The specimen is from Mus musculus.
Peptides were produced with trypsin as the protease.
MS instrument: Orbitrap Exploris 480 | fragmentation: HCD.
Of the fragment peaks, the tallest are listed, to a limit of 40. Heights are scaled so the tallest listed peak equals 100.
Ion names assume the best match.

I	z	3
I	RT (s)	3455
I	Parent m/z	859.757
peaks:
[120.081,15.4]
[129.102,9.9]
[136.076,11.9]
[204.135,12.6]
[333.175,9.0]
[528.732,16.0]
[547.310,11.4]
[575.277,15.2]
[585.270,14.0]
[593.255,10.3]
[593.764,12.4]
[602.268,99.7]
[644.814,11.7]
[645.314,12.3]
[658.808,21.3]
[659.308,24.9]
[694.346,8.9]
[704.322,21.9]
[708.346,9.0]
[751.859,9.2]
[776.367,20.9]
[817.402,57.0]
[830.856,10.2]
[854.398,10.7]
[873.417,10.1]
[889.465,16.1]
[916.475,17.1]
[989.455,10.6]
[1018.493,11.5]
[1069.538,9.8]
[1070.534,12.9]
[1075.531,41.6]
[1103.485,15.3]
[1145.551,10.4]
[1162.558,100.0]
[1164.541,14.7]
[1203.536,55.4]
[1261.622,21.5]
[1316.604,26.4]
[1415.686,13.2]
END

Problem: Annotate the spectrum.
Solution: 204.14 -> y(2) +GK; 333.18 -> y(3) +E; 547.31 -> y(5) +TI; 776.37 -> y(7) +ND; 889.47 -> y(8) +L; 1018.49 -> y(9) +E; 1075.53 -> y(10) +G; 1162.56 -> y(11) +S; 1261.62 -> y(12) +V; 873.42 -> b(7); 1203.54 -> b(10) +QSD; 602.27 -> b(10)^2; 1316.60 -> b(11) +L; 658.81 -> b(11)^2; 1415.69 -> b(12) +V; 708.35 -> b(12)^2; 751.86 -> b(13)^2 +S; 129.10 -> y(1)-H2O; 645.31 -> y(6)-NH3; 1145.55 -> y(11)-NH3; 593.26 -> b(10)-H2O^2; 593.76 -> b(10)-NH3^2; 120.08 -> imm F; 659.31 -> b(11)^2 13C

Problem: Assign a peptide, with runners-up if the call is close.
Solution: FPVREDEQSDLVSGELNDTIEGK
Chance of being right: 90%

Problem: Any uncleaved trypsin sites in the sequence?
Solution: Missed after R4; count 1.

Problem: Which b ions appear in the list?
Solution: b7, b10, b11, b12 and b13.

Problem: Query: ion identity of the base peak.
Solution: The ion y(11) accounts for m/z 1162.558: the last 11 residues (SGELNDTIEGK), charge 1+.

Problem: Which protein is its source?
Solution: PHD finger protein 3 (Phf3, B2RQG2), residues 287 to 309.